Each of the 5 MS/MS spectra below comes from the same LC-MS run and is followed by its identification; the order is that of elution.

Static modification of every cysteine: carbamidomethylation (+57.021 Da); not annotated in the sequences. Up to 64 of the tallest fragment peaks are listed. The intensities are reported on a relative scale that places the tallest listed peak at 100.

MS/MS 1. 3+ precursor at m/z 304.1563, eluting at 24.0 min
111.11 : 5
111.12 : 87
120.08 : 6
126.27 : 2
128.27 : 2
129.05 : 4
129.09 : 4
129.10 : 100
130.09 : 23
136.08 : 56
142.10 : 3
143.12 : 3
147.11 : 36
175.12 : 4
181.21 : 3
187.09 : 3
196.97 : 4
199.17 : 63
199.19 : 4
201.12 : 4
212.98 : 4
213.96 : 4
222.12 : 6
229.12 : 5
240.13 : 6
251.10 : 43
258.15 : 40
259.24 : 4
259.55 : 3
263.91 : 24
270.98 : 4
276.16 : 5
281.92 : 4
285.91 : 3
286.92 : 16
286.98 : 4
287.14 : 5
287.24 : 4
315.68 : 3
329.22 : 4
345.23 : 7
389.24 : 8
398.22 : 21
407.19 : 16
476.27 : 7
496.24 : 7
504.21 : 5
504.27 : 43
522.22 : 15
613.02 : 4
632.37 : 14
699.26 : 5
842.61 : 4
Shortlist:
* N[Deamidated]YKDLEK [near certain, 99%]
Error: +3.0 ppm | Precursor neutral mass: 909.447 Da | Residues whose order the peaks leave open: none
Assigned peaks: 129.10 y1-H2O, 130.09 y1-NH3, 136.08 imm(Y), 147.11 y1, 201.12 internal DL-CO, 229.12 internal DL, 251.10 a2, 258.15 y2-H2O, 276.16 y2, 389.24 y3, 398.22 y6(2+), 407.19 b3, 504.21 b4-H2O, 504.27 y4, 522.22 b4, 632.37 y5

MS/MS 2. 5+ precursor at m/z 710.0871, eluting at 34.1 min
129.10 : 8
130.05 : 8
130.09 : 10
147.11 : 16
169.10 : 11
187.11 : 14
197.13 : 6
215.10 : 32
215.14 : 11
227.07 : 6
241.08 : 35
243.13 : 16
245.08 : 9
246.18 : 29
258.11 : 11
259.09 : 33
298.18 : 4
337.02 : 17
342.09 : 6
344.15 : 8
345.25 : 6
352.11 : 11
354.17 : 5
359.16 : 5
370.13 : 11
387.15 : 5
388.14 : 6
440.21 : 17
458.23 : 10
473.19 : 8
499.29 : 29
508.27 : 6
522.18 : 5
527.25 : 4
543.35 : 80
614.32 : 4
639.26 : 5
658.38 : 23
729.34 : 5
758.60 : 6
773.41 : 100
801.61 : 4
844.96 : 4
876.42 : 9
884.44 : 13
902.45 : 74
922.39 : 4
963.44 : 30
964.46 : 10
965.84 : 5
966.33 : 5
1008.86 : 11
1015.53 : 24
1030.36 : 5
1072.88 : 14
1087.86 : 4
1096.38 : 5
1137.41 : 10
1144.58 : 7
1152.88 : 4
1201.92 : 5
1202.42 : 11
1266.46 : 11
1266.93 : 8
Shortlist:
* VDEEDSDEESHHDEM[Oxidation]SEQEEELEDDPTVVK [near certain, 99%]
Error: +2.4 ppm | Precursor neutral mass: 3545.399 Da | Residues whose order the peaks leave open: V1-D2, D5-E17, P26-T27
Assigned peaks: 129.10 y1-H2O, 130.09 y1-NH3, 147.11 y1, 187.11 a2, 215.10 b2, 215.14 y4-NH3(2+), 227.07 internal DE-H2O, 241.08 internal EE-H2O, 243.13 internal EL, 245.08 internal DE, 246.18 y2, 258.11 internal EQ, 259.09 internal EE, 298.18 internal PTV, 344.15 b3, 345.25 y3, 370.13 internal EEE-H2O, 387.15 internal EQE, 388.14 internal EEE, 473.19 b4, 508.27 y9(2+), 543.35 y5, 658.38 y6, 758.60 b19(3+), 773.41 y7, 801.61 b20(3+), 884.44 y8-H2O, 902.45 y8, 1008.86 b17(2+), 1015.53 y9, 1030.36 b9-H2O, 1072.88 b18(2+), 1137.41 b19(2+), 1144.58 y10, 1201.92 b20(2+), 1202.42 b20(2+) 13C

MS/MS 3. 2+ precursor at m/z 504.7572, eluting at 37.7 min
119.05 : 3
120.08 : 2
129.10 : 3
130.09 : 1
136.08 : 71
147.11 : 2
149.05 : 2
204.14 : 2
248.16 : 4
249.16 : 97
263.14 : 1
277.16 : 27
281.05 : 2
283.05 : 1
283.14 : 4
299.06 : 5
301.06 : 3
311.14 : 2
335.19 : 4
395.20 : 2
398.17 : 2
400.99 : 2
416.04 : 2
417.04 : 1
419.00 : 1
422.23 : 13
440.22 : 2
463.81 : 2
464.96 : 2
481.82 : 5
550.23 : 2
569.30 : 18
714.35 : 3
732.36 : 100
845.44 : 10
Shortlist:
* YLYFSSTK [near certain, 99%]
Error: +3.4 ppm | Precursor neutral mass: 1007.500 Da | Residues whose order the peaks leave open: none
Assigned peaks: 120.08 imm(F), 129.10 y1-H2O, 130.09 y1-NH3, 136.08 imm(Y), 147.11 y1, 248.16 y2, 249.16 a2, 277.16 b2, 283.14 internal YF-CO, 311.14 internal YF, 335.19 y3, 398.17 internal YFS, 422.23 y4, 440.22 b3, 569.30 y5, 714.35 y6-H2O, 732.36 y6, 845.44 y7

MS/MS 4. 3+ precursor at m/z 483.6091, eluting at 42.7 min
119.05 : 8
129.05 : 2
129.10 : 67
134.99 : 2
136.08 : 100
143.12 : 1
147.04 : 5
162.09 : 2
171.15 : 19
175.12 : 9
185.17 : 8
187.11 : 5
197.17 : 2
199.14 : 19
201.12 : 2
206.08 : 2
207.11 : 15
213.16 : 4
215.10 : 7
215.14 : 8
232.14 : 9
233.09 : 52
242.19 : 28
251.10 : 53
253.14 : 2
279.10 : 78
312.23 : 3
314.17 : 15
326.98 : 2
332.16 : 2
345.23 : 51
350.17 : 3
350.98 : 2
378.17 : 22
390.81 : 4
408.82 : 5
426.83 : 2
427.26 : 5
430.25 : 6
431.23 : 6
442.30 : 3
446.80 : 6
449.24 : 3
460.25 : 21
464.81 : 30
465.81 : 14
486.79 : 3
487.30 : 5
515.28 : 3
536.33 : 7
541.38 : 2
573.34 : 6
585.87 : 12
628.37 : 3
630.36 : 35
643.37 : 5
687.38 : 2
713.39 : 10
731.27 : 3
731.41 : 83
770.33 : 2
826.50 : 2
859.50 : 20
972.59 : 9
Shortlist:
* YDVVLKTGLDIGR [near certain, 99%]
Error: +1.4 ppm | Precursor neutral mass: 1447.805 Da | Residues whose order the peaks leave open: none
Assigned peaks: 136.08 imm(Y), 171.15 internal VV-CO, 175.12 y1, 185.17 internal VL-CO, 187.11 internal DV-CO, 199.14 internal VV, 213.16 internal VL, 215.10 internal DV, 232.14 y2, 242.19 internal LK, 251.10 a2, 279.10 b2, 312.23 internal VVL, 314.17 internal DVV, 345.23 y3, 350.17 a3, 378.17 b3, 427.26 internal DVVL, 430.25 y8(2+), 442.30 internal VLKT, 460.25 y4, 486.79 y9(2+), 536.33 y10(2+), 573.34 y5, 585.87 y11(2+), 630.36 y6, 643.37 y12(2+), 713.39 y7-H2O, 731.41 y7, 859.50 y8, 972.59 y9

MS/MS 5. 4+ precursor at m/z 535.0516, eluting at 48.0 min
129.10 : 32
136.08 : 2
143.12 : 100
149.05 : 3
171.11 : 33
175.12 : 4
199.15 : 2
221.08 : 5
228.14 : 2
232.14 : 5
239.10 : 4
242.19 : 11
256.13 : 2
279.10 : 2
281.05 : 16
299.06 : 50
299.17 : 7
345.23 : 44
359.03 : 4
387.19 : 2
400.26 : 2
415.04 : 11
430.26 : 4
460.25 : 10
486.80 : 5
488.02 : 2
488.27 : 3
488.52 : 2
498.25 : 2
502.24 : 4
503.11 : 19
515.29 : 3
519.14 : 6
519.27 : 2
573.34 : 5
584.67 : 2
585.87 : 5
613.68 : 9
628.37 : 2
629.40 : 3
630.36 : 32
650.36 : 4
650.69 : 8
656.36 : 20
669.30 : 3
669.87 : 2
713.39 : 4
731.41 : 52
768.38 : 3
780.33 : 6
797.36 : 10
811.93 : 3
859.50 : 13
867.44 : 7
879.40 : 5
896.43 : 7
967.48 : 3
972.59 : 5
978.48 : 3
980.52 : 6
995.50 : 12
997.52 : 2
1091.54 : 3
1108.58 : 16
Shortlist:
* AVQSFRYDVVLKTGLDIGR [near certain, 99%]
Error: +3.8 ppm | Precursor neutral mass: 2136.177 Da | Residues whose order the peaks leave open: A1-V2, F5-D8
Assigned peaks: 136.08 imm(Y), 143.12 a2, 171.11 b2, 175.12 y1, 199.15 internal VV, 228.14 internal VQ, 232.14 y2, 242.19 internal LK, 279.10 internal YD, 299.17 b3, 345.23 y3, 387.19 internal TGLD, 400.26 internal LKTG, 430.26 y8(2+), 460.25 y4, 486.80 y9(2+), 519.27 internal QSFR, 573.34 y5, 584.67 y15(3+), 585.87 y11(2+), 613.68 y16(3+), 630.36 y6, 656.36 y17(3+), 713.39 y7-H2O, 731.41 y7, 859.50 y8, 972.59 y9

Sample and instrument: Origin (species): Homo sapiens. Proteolysis was carried out with trypsin. Ion dissociation was performed by HCD.